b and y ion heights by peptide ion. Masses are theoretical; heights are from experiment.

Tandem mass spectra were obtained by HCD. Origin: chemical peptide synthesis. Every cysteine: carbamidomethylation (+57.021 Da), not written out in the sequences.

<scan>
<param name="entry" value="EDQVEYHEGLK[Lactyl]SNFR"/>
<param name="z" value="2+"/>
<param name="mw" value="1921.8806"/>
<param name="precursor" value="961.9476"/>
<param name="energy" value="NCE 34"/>
<mass_to_charge>175.119 245.077 322.187 373.135 472.204 523.262 580.296 601.246 661.828 723.378 764.310 775.884 836.462 839.913 893.484 901.369 1022.527 1030.411 1159.585 1200.517 1322.649 1451.691 1550.760</mass_to_charge>
<i>39 7 10 68 19 25 22 12 14 30 7 9 11 9 100 14 99 7 100 12 75 65 13</i>
<assignment>"y1" "b2" "y2" "b3" "b4" "y4" "y9(2+)" "b5" "y10(2+)" "y5" "b6" "y12(2+)" "y6" "y13(2+)" "y7" "b7" "y8" "b8" "y9" "b10" "y10" "y11" "y12"</assignment>
</scan>

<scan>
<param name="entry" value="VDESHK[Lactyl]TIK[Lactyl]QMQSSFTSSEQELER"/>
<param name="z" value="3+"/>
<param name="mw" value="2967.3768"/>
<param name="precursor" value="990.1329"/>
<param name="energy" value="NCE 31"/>
<mass_to_charge>175.119 215.103 304.162 417.246 431.177 546.288 568.236 591.804 613.288 655.833 674.347 700.320 721.353 768.352 785.383 803.389 828.898 829.870 869.400 890.421 977.453 982.484 996.473 1078.501 1182.600 1225.570 1269.611 1276.577 1310.659 1312.602 1399.634 1441.699 1527.692 1569.758 1658.733 1743.822</mass_to_charge>
<i>80 5 11 19 7 19 13 34 2 33 32 1 13 23 12 35 6 4 21 31 74 44 3 100 56 51 8 4 32 49 70 13 20 7 4 1</i>
<assignment>"y1" "b2" "y2" "y3" "b4" "y4" "b5" "b9(2+)" "y10(2+)" "b10(2+)" "y5" "y12(2+)" "b11(2+)" "b6" "b12(2+)" "y6" "b13(2+)" "y14(2+)" "b7" "y7" "y8" "b8" "b16(2+)" "y9" "b9" "y10" "y20(2+)" "b21(2+)" "b10" "y11" "y12" "b11" "y13" "b12" "y14" "b14"</assignment>
</scan>

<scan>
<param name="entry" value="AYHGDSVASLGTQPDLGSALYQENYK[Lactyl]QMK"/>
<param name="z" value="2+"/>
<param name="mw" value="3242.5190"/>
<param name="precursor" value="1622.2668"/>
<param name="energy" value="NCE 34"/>
<mass_to_charge>406.212 606.328 769.391 883.434 1012.477 1140.535 1303.599 1956.937</mass_to_charge>
<i>79 90 82 100 82 60 75 52</i>
<assignment>"y3" "y4" "y5" "y6" "y7" "y8" "y9" "y16"</assignment>
</scan>

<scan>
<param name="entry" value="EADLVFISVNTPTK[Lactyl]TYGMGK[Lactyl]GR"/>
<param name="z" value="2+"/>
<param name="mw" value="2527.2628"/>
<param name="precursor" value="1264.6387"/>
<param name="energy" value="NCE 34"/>
<mass_to_charge>175.119 232.140 316.114 429.198 489.278 528.266 675.335 677.340 840.403 941.451 1339.667 1440.715 1554.758 1740.859 1853.943</mass_to_charge>
<i>52 22 54 26 17 29 26 17 14 22 100 40 41 68 14</i>
<assignment>"y1" "y2" "b3" "b4" "y4" "b5" "b6" "y6" "y7" "y8" "y11" "y12" "y13" "y15" "y16"</assignment>
</scan>

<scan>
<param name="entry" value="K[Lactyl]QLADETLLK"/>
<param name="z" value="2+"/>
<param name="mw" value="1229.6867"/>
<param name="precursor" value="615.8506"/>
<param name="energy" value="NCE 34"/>
<mass_to_charge>147.113 260.197 329.182 373.281 442.266 474.329 513.303 603.371 628.330 718.398 757.373 789.435 858.420 902.519 971.504 1030.578</mass_to_charge>
<i>23 19 69 9 21 13 2 12 4 15 2 55 5 100 2 15</i>
<assignment>"y1" "y2" "b2" "y3" "b3" "y4" "b4" "y5" "b5" "y6" "b6" "y7" "b7" "y8" "b8" "y9"</assignment>
</scan>

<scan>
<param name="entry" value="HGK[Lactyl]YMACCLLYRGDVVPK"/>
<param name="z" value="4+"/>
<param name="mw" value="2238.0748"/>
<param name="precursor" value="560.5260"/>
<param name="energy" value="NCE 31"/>
<mass_to_charge>147.113 195.088 244.166 279.637 343.234 345.157 380.676 395.204 442.302 523.803 540.707 557.329 558.267 580.345 614.351 689.308 701.346 760.345 1051.515</mass_to_charge>
<i>34 9 100 6 3 5 7 41 6 21 1 1 72 8 21 17 1 20 4</i>
<assignment>"y1" "b2" "y2" "b4(2+)" "y3" "b5(2+)" "b6(2+)" "b3" "y4" "y9(2+)" "b8(2+)" "y5" "b4" "y10(2+)" "y6" "b5" "y17(3+)" "b6" "y17(2+)"</assignment>
</scan>

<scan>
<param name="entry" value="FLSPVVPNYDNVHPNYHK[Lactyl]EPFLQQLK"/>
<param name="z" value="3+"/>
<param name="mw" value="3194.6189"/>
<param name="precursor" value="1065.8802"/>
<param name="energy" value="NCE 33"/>
<mass_to_charge>147.113 260.197 261.160 348.192 388.255 516.314 544.313 629.398 873.519 1002.562 1097.539 1277.130 1339.737 1713.896</mass_to_charge>
<i>56 19 90 54 37 29 31 35 100 33 31 53 26 45</i>
<assignment>"y1" "y2" "b2" "b3" "y3" "y4" "b5" "y5" "y7" "y8" "b18(2+)" "y20(2+)" "y10" "y13"</assignment>
</scan>

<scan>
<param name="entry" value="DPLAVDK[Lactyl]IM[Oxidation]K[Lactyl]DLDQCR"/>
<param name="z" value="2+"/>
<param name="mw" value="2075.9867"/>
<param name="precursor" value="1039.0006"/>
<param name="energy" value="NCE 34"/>
<mass_to_charge>175.119 213.087 326.171 397.208 496.277 611.304 811.420 1153.498 1466.698</mass_to_charge>
<i>79 51 100 100 32 17 25 58 19</i>
<assignment>"y1" "b2" "b3" "b4" "b5" "b6" "b7" "y8" "y10"</assignment>
</scan>

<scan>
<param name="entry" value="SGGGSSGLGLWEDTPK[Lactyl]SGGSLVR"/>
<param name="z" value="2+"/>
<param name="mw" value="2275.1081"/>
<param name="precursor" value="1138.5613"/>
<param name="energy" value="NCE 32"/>
<mass_to_charge>175.119 274.187 387.271 474.303 490.189 531.325 588.346 603.273 659.336 660.295 675.378 752.376 773.379 875.495 922.481 959.458 972.547 1066.535 1073.595 1088.501 1188.622 1304.575 1317.664 1503.744 1616.828 1673.849 1786.933</mass_to_charge>
<i>100 8 19 4 1 7 26 12 1 6 24 1 30 4 1 4 73 2 36 6 31 5 28 43 3 33 2</i>
<assignment>"y1" "y2" "y3" "y4" "b7" "y5" "y6" "b8" "y12(2+)" "b9" "y7" "y13(2+)" "b10" "y8" "y17(2+)" "b11" "y9" "y21(2+)" "y10" "b12" "y11" "b14" "y12" "y13" "y14" "y15" "y16"</assignment>
</scan>

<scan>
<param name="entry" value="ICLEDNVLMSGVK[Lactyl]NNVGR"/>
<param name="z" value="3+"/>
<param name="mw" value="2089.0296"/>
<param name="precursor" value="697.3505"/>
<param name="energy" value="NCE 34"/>
<mass_to_charge>175.119 232.140 331.209 445.252 559.295 759.411 915.501 957.471 1002.533 1133.573 1331.633</mass_to_charge>
<i>100 48 25 44 27 51 28 35 45 23 15</i>
<assignment>"y1" "y2" "y3" "y4" "y5" "y6" "y8" "b8" "y9" "y10" "b12"</assignment>
</scan>

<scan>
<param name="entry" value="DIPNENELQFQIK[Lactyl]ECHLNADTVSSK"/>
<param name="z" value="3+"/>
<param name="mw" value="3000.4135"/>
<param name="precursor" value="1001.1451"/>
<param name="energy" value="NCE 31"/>
<mass_to_charge>147.113 161.092 229.118 234.145 321.177 326.171 354.182 411.204 420.245 440.214 521.293 536.275 569.257 636.320 680.812 683.299 707.357 780.870 812.342 821.400 821.410 925.426 934.484 965.946 974.975 1034.476 1071.543 1160.068 1183.558 1200.553 1241.071 1328.612 1428.161 1673.816 1770.854</mass_to_charge>
<i>6 1 5 5 12 2 1 1 2 1 9 1 3 2 1 1 2 1 1 5 5 100 2 1 1 1 2 1 1 1 1 1 1 1 1</i>
<assignment>"y1" "y3(2+)" "b2" "y2" "y3" "b3" "y7(2+)" "y8(2+)" "y4" "b4" "y5" "y10(2+)" "b5" "y6" "y12(2+)" "b6" "y7" "y13(2+)" "b7" "y8" "b13(2+)" "b8" "y9" "b15(2+)" "y16(2+)" "b16(2+)" "y10" "y19(2+)" "b19(2+)" "b10" "b20(2+)" "b11" "b24(2+)" "y14" "b14"</assignment>
</scan>

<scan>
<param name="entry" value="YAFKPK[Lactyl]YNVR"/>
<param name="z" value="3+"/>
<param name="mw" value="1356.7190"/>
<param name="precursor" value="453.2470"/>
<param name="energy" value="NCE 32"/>
<mass_to_charge>175.119 235.108 274.187 304.166 388.230 424.735 488.782 551.294 562.317 592.311 597.835 607.324 751.410 807.440 848.462 976.557</mass_to_charge>
<i>62 20 4 2 6 41 37 11 5 5 24 1 8 7 100 7</i>
<assignment>"y1" "b2" "y2" "b5(2+)" "y3" "y6(2+)" "y7(2+)" "y4" "y8(2+)" "b9(2+)" "y9(2+)" "b5" "y5" "b6" "y6" "y7"</assignment>
</scan>